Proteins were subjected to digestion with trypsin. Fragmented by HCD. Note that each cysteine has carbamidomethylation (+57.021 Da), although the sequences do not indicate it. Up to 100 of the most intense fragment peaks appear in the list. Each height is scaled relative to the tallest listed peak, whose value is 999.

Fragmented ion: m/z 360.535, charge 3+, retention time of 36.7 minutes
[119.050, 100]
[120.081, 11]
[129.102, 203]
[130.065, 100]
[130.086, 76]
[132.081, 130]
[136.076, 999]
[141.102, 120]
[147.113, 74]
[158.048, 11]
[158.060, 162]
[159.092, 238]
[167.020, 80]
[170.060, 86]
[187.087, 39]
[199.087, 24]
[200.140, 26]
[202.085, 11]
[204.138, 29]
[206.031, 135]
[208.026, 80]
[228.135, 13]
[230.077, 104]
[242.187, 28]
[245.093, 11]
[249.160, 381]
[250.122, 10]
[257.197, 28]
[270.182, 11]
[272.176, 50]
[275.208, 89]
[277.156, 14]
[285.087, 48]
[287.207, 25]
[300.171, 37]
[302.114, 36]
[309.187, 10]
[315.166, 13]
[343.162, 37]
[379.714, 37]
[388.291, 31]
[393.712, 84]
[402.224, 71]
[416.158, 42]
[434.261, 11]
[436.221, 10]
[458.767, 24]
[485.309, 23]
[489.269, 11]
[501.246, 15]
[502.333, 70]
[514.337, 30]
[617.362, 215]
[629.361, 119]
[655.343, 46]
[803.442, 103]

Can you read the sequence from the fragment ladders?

The precursor at m/z 360.535, charge 3+, has a neutral mass of 1078.583 Da.

y series read C-terminus first; origin at water plus a proton (19.018):
y1 147.113: +128.095 = K
y2 275.208: +128.095 = K
y3 388.291: +113.083 = L/I
y4 502.333: +114.042 = N
y5 617.362: +115.029 = maybe D
y6 803.442: +186.080 = W
Taking the last y ion from MH+ leaves 276.15 = a gap that fits L/I + Y (order open)

Putting the steps together: [276.15]W[115.029]NLKK. This is not a full sequence. Leu and Ile weigh the same, so both are written L.

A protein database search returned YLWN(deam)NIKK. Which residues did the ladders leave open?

276.15 = YL (calculated 276.147)
115.029 = N(deam) (calculated 115.027)
Its calculated mass is 1078.581 Da, and the precursor gives 1078.583.

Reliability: almost certain
Labelled peaks: 129.10 y1-H2O, 130.09 y1-NH3, 136.08 imm. Y, 147.11 y1, 159.09 imm. W, 200.14 NI-CO internal, 228.14 NI internal, 230.08 N(deam)N internal, 242.19 IK internal, 249.16 a2, 257.20 y2-H2O, 272.18 LW-CO internal, 275.21 y2, 277.16 b2, 300.17 LW internal, 302.11 WN(deam) internal, 309.19 y5^2, 343.16 N(deam)NI internal, 388.29 y3, 393.71 y6-NH3^2, 402.22 y6^2, 416.16 WN(deam)N internal, 458.77 y7^2, 485.31 y4-NH3, 502.33 y4, 617.36 y5, 803.44 y6